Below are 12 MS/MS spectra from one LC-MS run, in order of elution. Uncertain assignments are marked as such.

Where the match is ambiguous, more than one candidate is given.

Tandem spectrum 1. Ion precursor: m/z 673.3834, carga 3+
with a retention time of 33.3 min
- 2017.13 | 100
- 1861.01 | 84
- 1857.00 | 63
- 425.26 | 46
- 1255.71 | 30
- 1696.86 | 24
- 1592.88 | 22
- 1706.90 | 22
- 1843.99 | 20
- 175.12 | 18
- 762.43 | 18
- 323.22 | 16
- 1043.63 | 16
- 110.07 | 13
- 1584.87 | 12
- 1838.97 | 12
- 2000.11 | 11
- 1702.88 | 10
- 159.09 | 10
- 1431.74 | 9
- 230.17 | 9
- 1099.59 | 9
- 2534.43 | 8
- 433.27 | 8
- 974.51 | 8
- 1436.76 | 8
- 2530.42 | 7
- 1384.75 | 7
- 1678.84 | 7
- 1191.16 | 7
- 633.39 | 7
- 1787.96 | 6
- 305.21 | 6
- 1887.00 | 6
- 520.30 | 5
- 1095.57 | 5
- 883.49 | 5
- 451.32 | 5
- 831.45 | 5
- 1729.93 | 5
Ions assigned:
110.07	imm(H)
175.12	y1
305.21	whole tag
425.26	y3
433.27	b1
520.30	b2
633.39	b3
762.43	b4
831.45	internal-PDK[+304.2071]AD
974.51	b6
1043.63	y6
1255.71	y8
1384.75	y9
1584.87	y11
1592.88	b9
1729.93	b10
2017.13	p
First choice: [+304.2071]-QSLEPDK[+304.2071]ADHIR isolated at M+1 - 99%
Modifications: a TMTpro tag on the N-terminus and a TMTpro tag on K7
Intensity explained: 47%
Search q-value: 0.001
Order not shown by the fragments: P5-D6, K7-D9

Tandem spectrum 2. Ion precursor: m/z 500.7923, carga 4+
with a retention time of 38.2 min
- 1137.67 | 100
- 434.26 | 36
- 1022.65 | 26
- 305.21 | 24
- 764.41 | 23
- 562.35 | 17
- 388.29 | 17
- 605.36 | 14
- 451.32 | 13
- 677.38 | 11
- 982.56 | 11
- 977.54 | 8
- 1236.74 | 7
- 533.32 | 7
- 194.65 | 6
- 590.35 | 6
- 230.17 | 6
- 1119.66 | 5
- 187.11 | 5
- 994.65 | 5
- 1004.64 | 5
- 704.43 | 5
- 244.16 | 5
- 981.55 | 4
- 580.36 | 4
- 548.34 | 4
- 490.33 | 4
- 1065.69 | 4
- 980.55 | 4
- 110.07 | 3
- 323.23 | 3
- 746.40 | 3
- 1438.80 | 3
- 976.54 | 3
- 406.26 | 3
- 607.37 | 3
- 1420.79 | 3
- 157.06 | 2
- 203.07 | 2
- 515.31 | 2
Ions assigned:
187.11	internal-VS
305.21	whole tag
406.26	a1
434.26	b1
451.32	y1
490.33	internal-GK[+304.2071]
515.31	b2-H2O
533.32	b2
548.34	internal-K[+304.2071]D
562.35	a3
580.36	y2
590.35	b3
605.36	internal-GK[+304.2071]D
677.38	y3
704.43	internal-VGK[+304.2071]D
746.40	y4-H2O
764.41	y4
994.65	a4
1004.64	b4-H2O
1022.65	b4
1119.66	b5-H2O
1137.67	b5
1236.74	b6
1420.79	b8
First choice: [+304.2071]-EVGK[+304.2071]DVSD[-18.0106]EK[+304.2071] - 50%; else [+304.2071]-EVGK[+304.2071]DVSDE[-18.0106]K[+304.2071] - 25%; else [+304.2071]-EVGK[+304.2071]DVS[-18.0106]DEK[+304.2071] - 10%
Same sequence; the site is what is uncertain.

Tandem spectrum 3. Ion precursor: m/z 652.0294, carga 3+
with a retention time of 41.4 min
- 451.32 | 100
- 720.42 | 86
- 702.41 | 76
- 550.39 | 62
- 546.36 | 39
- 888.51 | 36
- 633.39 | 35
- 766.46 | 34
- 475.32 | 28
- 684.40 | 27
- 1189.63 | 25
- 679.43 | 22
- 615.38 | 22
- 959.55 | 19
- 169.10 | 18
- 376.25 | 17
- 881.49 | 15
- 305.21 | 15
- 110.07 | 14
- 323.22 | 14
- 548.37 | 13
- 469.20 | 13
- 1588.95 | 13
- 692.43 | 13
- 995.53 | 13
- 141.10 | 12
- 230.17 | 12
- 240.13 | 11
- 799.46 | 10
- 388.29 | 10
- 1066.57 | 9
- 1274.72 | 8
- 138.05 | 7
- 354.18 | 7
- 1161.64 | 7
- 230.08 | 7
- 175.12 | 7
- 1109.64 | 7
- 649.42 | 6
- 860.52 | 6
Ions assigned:
141.10	internal-PA-CO
169.10	internal-PA
230.08	internal-NN[+0.9840]
240.13	internal-PAA
305.21	whole tag
354.18	internal-PAAN
376.25	b1
451.32	y1
469.20	internal-PAANN[+0.9840]
475.32	b2
546.36	b3
550.39	y2
615.38	b4-H2O
633.39	b4
679.43	y3
692.43	a5
702.41	b5-H2O
720.42	b5
766.46	y4
799.46	b6-H2O
860.52	a7
881.49	y5
888.51	b7
959.55	b8
995.53	y6
1066.57	y7
First choice: [+304.2071]-AVASSPAANN[+0.9840]SEVK[+304.2071] - 95%
Modifications: a TMTpro tag on the N-terminus, deamidation on N10 and a TMTpro tag on K14
Intensity explained: 81%
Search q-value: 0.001
Order not shown by the fragments: P6-A7

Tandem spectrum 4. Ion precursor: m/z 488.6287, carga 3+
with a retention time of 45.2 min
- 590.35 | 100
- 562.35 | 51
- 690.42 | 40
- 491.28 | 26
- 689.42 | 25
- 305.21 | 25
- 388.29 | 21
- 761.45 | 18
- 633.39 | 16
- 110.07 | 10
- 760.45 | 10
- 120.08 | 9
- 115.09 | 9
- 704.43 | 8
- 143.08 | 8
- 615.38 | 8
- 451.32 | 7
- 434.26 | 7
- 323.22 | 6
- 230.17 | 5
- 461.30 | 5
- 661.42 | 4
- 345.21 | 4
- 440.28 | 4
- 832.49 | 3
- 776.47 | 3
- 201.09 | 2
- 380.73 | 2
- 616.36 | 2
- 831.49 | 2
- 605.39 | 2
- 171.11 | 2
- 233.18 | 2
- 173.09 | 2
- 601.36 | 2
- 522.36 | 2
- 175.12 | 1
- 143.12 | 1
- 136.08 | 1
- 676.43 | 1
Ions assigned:
115.09	internal-AA-CO
143.08	internal-AA
143.12	internal-VA-CO
171.11	internal-VA
305.21	whole tag
434.26	b1
451.32	y1
491.28	b2
562.35	y2
590.35	b3
615.38	y3-H2O
616.36	y3-NH3
633.39	y3
661.42	a4
689.42	b4
704.43	y4
760.45	b5
831.49	b6
First choice: [+304.2071]-EGVVAAAE[-18.0106]K[+304.2071] - 90%
Modifications: a TMTpro tag on the N-terminus, dehydration on E8 and a TMTpro tag on K9
Intensity explained: 68%
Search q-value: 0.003
Order not shown by the fragments: none

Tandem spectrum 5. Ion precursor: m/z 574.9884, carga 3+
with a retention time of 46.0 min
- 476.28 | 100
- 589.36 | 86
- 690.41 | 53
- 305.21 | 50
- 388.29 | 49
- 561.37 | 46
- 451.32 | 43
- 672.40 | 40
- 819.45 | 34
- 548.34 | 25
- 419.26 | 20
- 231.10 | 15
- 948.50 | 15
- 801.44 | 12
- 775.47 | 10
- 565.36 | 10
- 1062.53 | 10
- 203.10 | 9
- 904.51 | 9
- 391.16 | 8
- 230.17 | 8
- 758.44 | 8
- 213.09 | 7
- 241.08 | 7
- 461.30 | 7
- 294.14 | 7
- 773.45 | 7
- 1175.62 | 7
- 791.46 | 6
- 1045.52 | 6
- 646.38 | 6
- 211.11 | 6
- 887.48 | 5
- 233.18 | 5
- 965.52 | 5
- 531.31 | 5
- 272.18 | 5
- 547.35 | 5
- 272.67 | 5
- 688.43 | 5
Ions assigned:
203.10	internal-TE-CO
211.11	internal-LN[-17.0265]
213.09	internal-TE-H2O
231.10	internal-TE
305.21	whole tag
419.26	b1
451.32	y1
476.28	b2
531.31	y2-NH3
548.34	y2
561.37	a3
589.36	b3
672.40	b4-H2O
690.41	b4
758.44	y4-NH3
775.47	y4
791.46	a5
801.44	b5-H2O
819.45	b5
887.48	y5-NH3
904.51	y5
948.50	b6
1045.52	b7-NH3
1062.53	b7
1175.62	b8
First choice: [+304.2071]-NGITEENLN[-17.0265]K[+304.2071] - 55%; else [+304.2071]-NGITEEN[-17.0265]LNK[+304.2071] - 20%
Same sequence; the site is what is uncertain.

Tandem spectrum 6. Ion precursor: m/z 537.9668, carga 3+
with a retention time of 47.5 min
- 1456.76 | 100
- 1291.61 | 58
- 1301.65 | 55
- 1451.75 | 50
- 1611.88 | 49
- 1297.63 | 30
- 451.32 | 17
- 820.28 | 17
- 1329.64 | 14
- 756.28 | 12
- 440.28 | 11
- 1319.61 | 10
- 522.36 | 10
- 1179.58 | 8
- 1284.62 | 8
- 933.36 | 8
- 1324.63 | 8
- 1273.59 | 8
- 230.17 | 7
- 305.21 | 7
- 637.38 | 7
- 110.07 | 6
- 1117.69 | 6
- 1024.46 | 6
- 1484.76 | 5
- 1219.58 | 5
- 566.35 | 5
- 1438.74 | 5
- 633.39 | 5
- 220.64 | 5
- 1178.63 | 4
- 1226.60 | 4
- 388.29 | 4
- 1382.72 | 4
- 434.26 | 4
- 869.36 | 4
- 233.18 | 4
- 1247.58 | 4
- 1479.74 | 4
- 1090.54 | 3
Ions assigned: none
First choice: not identified

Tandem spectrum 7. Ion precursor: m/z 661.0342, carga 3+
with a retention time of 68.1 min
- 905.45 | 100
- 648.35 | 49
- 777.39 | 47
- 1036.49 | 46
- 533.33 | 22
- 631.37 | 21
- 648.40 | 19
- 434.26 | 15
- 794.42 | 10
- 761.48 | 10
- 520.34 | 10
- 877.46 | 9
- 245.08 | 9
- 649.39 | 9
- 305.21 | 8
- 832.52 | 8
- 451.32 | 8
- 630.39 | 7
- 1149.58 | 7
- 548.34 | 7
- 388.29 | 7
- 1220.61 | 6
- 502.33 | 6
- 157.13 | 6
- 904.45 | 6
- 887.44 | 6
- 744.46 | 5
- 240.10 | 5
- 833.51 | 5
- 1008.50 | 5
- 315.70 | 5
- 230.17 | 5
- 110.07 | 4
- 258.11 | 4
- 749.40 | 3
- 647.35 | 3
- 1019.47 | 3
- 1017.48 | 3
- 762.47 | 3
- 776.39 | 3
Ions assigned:
240.10	internal-EQ-H2O
245.08	internal-DE
258.11	internal-EQ
305.21	whole tag
315.70	y3-H2O++
434.26	b1
451.32	y1
502.33	y2-H2O
520.34	y2
533.33	b2
630.39	y3-H2O
631.37	y3-NH3
648.35	b3
648.40	y3
744.46	y4-NH3
749.40	a4
761.48	y4
777.39	b4
832.52	y5
877.46	a5
887.44	b5-H2O
905.45	b5
1008.50	a6
1019.47	b6-NH3
1036.49	b6
1149.58	b7
1220.61	b8
First choice: [+304.2071]-EVDEQMLAIQS[-18.0106]K[+304.2071] - 90%
Modifications: a TMTpro tag on the N-terminus, dehydration on S11 and a TMTpro tag on K12
Intensity explained: 86%
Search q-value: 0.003
Order not shown by the fragments: none

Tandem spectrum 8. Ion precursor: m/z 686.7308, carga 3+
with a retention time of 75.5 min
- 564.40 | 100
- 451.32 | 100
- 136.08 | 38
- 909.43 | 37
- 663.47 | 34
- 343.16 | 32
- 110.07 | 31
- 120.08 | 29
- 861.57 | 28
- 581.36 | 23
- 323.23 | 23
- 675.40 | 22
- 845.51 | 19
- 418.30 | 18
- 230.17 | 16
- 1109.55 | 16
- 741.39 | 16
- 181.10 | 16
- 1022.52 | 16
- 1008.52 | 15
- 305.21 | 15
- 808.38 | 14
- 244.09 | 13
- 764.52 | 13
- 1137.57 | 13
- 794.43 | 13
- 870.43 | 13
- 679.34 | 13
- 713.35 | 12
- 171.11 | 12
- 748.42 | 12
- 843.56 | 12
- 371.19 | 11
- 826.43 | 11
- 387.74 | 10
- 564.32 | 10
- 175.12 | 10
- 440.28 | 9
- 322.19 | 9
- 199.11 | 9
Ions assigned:
171.11	internal-PT-CO
181.10	internal-PT-H2O
199.11	internal-PT
244.09	internal-DQ
305.21	whole tag
343.16	b3
371.19	internal-IQE
451.32	y1
564.40	y2
663.47	y3
713.35	b6
764.52	y4
826.43	b7
843.56	y5-H2O
861.57	y5
First choice: VDQIQEIVTGNPTVIK[+304.2071] - 99%
Modifications: a TMTpro tag on K16
Intensity explained: 48%
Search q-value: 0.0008
Order not shown by the fragments: V1-Q3, I4-E6, V8-N11

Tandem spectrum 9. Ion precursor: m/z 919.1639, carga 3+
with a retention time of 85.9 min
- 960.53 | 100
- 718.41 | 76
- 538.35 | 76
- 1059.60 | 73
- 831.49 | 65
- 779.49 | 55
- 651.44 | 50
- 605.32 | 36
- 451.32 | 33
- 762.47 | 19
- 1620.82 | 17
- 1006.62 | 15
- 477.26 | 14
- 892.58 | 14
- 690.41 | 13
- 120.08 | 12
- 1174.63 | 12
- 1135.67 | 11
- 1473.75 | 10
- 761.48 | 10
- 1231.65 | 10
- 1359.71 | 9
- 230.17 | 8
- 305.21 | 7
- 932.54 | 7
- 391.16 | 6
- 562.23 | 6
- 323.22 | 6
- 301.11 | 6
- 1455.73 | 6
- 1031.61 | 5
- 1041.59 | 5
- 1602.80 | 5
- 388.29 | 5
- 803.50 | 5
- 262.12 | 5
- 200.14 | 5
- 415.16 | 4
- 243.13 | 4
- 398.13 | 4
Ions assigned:
120.08	imm(F)
243.13	internal-LE
262.12	internal-NF
301.11	internal-N[+0.9840]GQ
305.21	whole tag
391.16	internal-NFE
415.16	internal-N[+0.9840]GQN
451.32	y1
477.26	b2
538.35	y2
605.32	b3
651.44	y3
690.41	a4
718.41	b4
761.48	y4-H2O
762.47	y4-NH3
779.49	y4
803.50	a5
831.49	b5
892.58	y5
932.54	a6
960.53	b6
1006.62	y6
1031.61	a7
1041.59	b7-H2O
1059.60	b7
1135.67	y7
1174.63	b8
1231.65	b9
1359.71	b10
1455.73	b11-H2O
1473.75	b11
1602.80	b12-H2O
1620.82	b12
First choice: [+304.2071]-GDQILEVN[+0.9840]GQNFENIQLSK[+304.2071] - 99%
Modifications: a TMTpro tag on the N-terminus, deamidation on N8 and a TMTpro tag on K19
Intensity explained: 96%
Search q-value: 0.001
Order not shown by the fragments: G1-D2

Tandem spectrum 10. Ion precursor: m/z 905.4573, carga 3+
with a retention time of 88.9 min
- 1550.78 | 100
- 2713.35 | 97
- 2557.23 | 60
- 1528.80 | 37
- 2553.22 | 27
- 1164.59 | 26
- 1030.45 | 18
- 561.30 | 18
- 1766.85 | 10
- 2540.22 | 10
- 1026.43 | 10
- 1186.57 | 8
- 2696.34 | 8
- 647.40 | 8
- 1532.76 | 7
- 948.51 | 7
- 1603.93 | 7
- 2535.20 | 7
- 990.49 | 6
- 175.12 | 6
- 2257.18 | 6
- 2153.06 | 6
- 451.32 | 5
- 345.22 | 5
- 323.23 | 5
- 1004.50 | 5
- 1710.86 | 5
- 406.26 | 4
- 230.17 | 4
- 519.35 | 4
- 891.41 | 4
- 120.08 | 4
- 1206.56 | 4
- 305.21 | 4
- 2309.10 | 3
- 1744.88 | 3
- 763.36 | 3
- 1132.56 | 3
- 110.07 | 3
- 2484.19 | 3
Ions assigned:
175.12	y1
305.21	whole tag
345.22	y3
406.26	b1
519.35	b2
561.30	y5
647.40	b3
763.36	y7
891.41	y8
948.51	b5
1004.50	y9
1132.56	y10
1186.57	b7
1528.80	y14
1710.86	b12
1766.85	y16
2309.10	y20
First choice: [+304.2071]-TLQWDTDPSVLQLQSDSELGR and a sodium ion in place of a proton (+21.982 Da), position not fixed by the fragments - 90%

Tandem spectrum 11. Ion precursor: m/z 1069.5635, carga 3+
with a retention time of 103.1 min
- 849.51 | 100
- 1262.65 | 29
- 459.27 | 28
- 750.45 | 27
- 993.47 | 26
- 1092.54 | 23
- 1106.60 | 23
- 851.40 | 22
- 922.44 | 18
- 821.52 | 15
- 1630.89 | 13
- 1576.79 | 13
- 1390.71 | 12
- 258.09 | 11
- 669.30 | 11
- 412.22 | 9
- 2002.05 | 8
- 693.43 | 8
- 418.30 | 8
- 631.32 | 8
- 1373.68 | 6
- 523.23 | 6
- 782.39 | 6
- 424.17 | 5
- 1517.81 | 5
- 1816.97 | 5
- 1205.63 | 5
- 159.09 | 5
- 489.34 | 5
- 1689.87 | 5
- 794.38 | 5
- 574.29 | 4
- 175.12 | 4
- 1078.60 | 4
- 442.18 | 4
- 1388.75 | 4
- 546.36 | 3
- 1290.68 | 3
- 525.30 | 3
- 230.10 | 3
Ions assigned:
159.09	imm(W)
175.12	y1
230.10	internal-PC[+57.0215]-CO
258.09	internal-PC[+57.0215]
412.22	internal-PSVQ
418.30	b1
442.18	internal-PC[+57.0215]PS
459.27	y4
489.34	b2
525.30	internal-PSVQL
546.36	b3
574.29	y5
631.32	y6
669.30	internal-PC[+57.0215]PSVQ
693.43	b4
750.45	b5
794.38	y7
821.52	a6
849.51	b6
851.40	y8
922.44	y9
993.47	y10
1078.60	a8
1092.54	y11
1106.60	b8
1205.63	y12
1262.65	y13
1290.68	b10
1373.68	y14-NH3
1390.71	y14
1517.81	b12
1576.79	y15
1630.89	b13
1689.87	y16
1816.97	b14
2002.05	b16
First choice: [+304.2071]-IAGFGVPC[+57.0215]PSVQLWQGIVAAGYGN[+0.9840]GQVR - 99%
Modifications: a TMTpro tag on the N-terminus, carbamidomethylation on C8 and deamidation on N24
Intensity explained: 96%
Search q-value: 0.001
Order not shown by the fragments: P7-C8, P9-S10, V11-Q12, G25-V27

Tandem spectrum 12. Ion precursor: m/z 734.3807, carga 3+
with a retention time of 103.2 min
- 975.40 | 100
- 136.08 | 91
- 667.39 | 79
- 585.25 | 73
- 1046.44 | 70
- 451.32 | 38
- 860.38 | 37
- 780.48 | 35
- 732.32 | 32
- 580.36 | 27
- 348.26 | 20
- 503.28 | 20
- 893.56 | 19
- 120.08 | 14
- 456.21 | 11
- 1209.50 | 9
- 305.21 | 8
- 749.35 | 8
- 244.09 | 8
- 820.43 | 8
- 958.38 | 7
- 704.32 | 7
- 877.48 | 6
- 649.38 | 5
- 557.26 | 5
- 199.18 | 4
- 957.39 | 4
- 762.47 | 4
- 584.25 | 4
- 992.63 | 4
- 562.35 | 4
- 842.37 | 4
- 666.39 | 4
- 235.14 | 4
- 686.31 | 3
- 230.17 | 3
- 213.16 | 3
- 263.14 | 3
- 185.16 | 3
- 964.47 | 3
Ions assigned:
120.08	imm(F)
136.08	imm(Y)
185.16	internal-VL-CO
213.16	internal-VL
235.14	internal-YV-CO
244.09	internal-QD
263.14	internal-YV
305.21	whole tag
451.32	y1
456.21	b1
557.26	a2
562.35	y2-H2O
580.36	y2
585.25	b2
649.38	y3-H2O
667.39	y3
704.32	a3
732.32	b3
762.47	y4-H2O
780.48	y4
842.37	b4-H2O
860.38	b4
893.56	y5
957.39	b5-H2O
958.38	b5-NH3
975.40	b5
992.63	y6
1046.44	b6
1209.50	b7
First choice: [+304.2071]-C[+47.9847]EFQDAYVLLSEK[+304.2071] - 90%
Modifications: a TMTpro tag on the N-terminus, trioxidation on C1 and a TMTpro tag on K13
Intensity explained: 89%
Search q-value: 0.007
Order not shown by the fragments: none

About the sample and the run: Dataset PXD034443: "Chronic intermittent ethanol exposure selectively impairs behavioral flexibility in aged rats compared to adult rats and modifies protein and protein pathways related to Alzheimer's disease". The specimen is from Rattus norvegicus. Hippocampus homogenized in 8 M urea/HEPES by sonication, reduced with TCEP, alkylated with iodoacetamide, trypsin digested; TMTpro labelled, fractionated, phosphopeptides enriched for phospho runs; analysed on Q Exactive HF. Recorded for this sample: material: hippocampus; time: young adult (8 weeks old at start); tmt mix: ethanol gavage and water gavage rats; fraction: 20. The digest was prepared with trypsin. The instrument in this experiment was Q Exactive HF.